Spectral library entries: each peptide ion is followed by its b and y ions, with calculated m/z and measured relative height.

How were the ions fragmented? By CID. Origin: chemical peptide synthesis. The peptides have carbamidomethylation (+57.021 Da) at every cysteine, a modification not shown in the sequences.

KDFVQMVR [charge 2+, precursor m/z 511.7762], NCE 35
[175.119, 100][y(1)] [244.129, 86][b(2)] [274.187, 43][y(2)] [375.186, 29][b(6)++] [390.215, 29][y(6)++]
[391.198, 71][b(3)] [405.228, 171][y(3)] [447.729, 57][y(7)++] [490.266, 214][b(4)] [533.286, 300][y(4)]
[618.325, 71][b(5)] [632.355, 229][y(5)] [749.365, 43][b(6)] [779.423, 571][y(6)] [848.433, 86][b(7)]
[894.450, 1000][y(7)]

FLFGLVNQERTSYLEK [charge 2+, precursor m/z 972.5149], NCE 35
[276.155, 20][y(2)] [389.239, 150][y(3)] [408.228, 20][b(3)] [465.250, 70][b(4)] [513.267, 10][y(8)++]
[552.303, 120][y(4)] [577.296, 20][y(9)++] [578.334, 120][b(5)] [602.827, 20][b(10)++] [634.318, 60][y(10)++]
[639.335, 120][y(5)] [653.351, 20][b(11)++] [677.402, 100][b(6)] [683.852, 110][y(11)++] [696.867, 60][b(12)++]
[740.383, 220][y(6)] [768.904, 280][y(13)++] [778.399, 80][b(13)++] [791.445, 30][b(7)] [834.941, 140][b(14)++]
[842.439, 1000][y(14)++] [896.484, 370][y(7)] [898.981, 140][y(15)++] [899.462, 240][b(15)++] [919.504, 100][b(8)]
[1025.526, 240][y(8)] [1048.546, 60][b(9)] [1153.585, 180][y(9)] [1204.647, 200][b(10)] [1267.628, 770][y(10)]
[1305.695, 140][b(11)] [1366.696, 450][y(11)] [1392.727, 210][b(12)] [1479.780, 70][y(12)] [1536.802, 160][y(13)]
[1555.790, 360][b(13)] [1668.874, 440][b(14)] [1683.870, 90][y(14)] [1797.917, 270][b(15)]

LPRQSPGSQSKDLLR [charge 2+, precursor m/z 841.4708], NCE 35
[288.203, 11][y(2)] [367.245, 57][b(3)] [401.287, 667][y(3)] [495.304, 34][b(4)] [516.314, 92][y(4)]
[550.807, 11][y(10)++] [582.336, 92][b(5)] [583.817, 34][b(11)++] [641.331, 69][b(12)++] [644.409, 34][y(5)]
[658.352, 11][y(12)++] [679.389, 23][b(6)] [697.873, 69][b(13)++] [731.441, 92][y(6)] [736.410, 689][b(7)]
[754.415, 115][b(14)++] [784.929, 115][y(14)++] [823.442, 483][b(8)] [859.500, 23][y(7)] [946.532, 34][y(8)]
[951.501, 80][b(9)] [1003.553, 34][y(9)] [1038.533, 46][b(10)] [1100.606, 299][y(10)] [1166.628, 126][b(11)]
[1187.638, 138][y(11)] [1281.655, 1000][b(12)] [1315.696, 138][y(12)] [1394.739, 34][b(13)] [1507.823, 195][b(14)]

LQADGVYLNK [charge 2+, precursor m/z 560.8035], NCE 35
[242.150, 286][b(2)] [261.156, 43][y(2)] [313.187, 57][b(3)] [318.689, 86][y(5)++] [347.200, 29][y(6)++]
[374.240, 57][y(3)] [404.714, 43][y(7)++] [428.214, 157][b(4)] [440.232, 43][y(8)++] [485.235, 57][b(5)]
[504.261, 186][y(9)++] [537.303, 200][y(4)] [584.304, 86][b(6)] [636.372, 57][y(5)] [693.393, 129][y(6)]
[747.367, 71][b(7)] [808.420, 157][y(7)] [860.451, 86][b(8)] [879.457, 1000][y(8)] [974.494, 129][b(9)]
[1007.516, 29][y(9)]

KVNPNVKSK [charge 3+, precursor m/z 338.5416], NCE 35
[147.113, 62][y(1)] [234.145, 125][y(2)] [326.692, 625][b(6)++] [362.240, 250][y(3)] [393.727, 625][y(7)++]
[434.256, 312][b(8)++] [439.266, 62][b(4)] [443.261, 1000][y(8)++] [461.308, 250][y(4)] [553.309, 62][b(5)]
[672.404, 188][y(6)]

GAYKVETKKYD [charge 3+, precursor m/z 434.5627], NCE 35
[129.066, 60][b(2)] [134.045, 10][y(1)] [277.153, 10][y(4)++] [292.129, 70][b(3)] [297.108, 40][y(2)]
[327.676, 1000][y(5)++] [375.195, 10][b(7)++] [392.198, 440][y(6)++] [420.224, 30][b(4)] [425.203, 70][y(3)]
[441.732, 50][y(7)++] [503.290, 50][b(9)++] [505.779, 170][y(8)++] [519.293, 30][b(5)] [553.298, 50][y(4)]
[584.822, 100][b(10)++] [587.311, 920][y(9)++] [622.830, 20][y(10)++] [648.335, 330][b(6)] [654.346, 40][y(5)]
[749.383, 20][b(7)] [783.388, 20][y(6)] [877.478, 20][b(8)] [882.457, 50][y(7)]

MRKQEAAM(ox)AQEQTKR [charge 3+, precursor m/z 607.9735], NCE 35
[404.262, 333][y(3)] [408.213, 333][b(7)++] [430.733, 333][y(7)++] [481.731, 167][b(8)++] [504.251, 500][y(8)++]
[517.250, 167][b(9)++] [532.320, 667][y(4)] [539.769, 167][y(9)++] [575.288, 833][y(10)++] [581.279, 1000][b(10)++]
[645.800, 167][b(11)++] [661.363, 1000][y(5)] [673.345, 333][b(5)] [744.382, 333][b(6)] [767.886, 333][y(13)++]
[789.421, 833][y(6)] [815.419, 667][b(7)] [824.401, 500][b(14)++] [860.458, 833][y(7)]

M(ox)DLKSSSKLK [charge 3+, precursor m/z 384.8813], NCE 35
[147.113, 83][y(1)] [238.166, 42][y(4)++] [260.197, 83][y(2)] [263.070, 333][b(2)] [281.682, 125][y(5)++]
[325.198, 417][y(6)++] [339.660, 417][b(6)++] [376.154, 250][b(3)] [445.787, 833][y(8)++] [447.223, 83][b(8)++]
[475.324, 500][y(4)] [503.766, 1000][b(9)++] [504.249, 167][b(4)] [562.356, 83][y(5)] [649.388, 167][y(6)]

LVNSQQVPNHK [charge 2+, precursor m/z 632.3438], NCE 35
[213.160, 30][b(2)] [284.172, 40][y(2)] [327.203, 40][b(3)] [398.215, 30][y(3)] [414.235, 20][b(4)]
[425.730, 10][y(7)++] [469.246, 30][y(8)++] [495.267, 1000][y(4)] [526.268, 500][y(9)++] [542.293, 50][b(5)]
[559.291, 30][b(10)++] [575.802, 100][y(10)++] [594.336, 170][y(5)] [670.352, 100][b(6)] [722.394, 120][y(6)]
[769.420, 280][b(7)] [850.453, 60][y(7)] [937.485, 140][y(8)] [980.516, 10][b(9)] [1051.528, 170][y(9)]
[1117.575, 70][b(10)]

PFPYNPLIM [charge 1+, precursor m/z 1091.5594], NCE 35
[473.279, 120][y(4)] [505.245, 110][b(4)] [587.322, 30][y(5)] [619.287, 280][b(5)] [716.340, 10][b(6)]
[750.385, 20][y(6)] [829.424, 240][b(7)] [847.438, 430][y(7)] [942.508, 1000][b(8)] [994.507, 60][y(8)]

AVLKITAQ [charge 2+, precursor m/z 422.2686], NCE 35
[147.076, 80][y(1)] [171.113, 310][b(2)] [218.114, 170][y(2)] [284.197, 70][b(3)] [319.161, 30][y(3)]
[337.216, 100][y(6)++] [349.234, 10][b(7)++] [386.750, 50][y(7)++] [432.245, 50][y(4)] [525.376, 50][b(5)]
[560.340, 180][y(5)] [626.424, 250][b(6)] [673.424, 1000][y(6)] [697.461, 200][b(7)]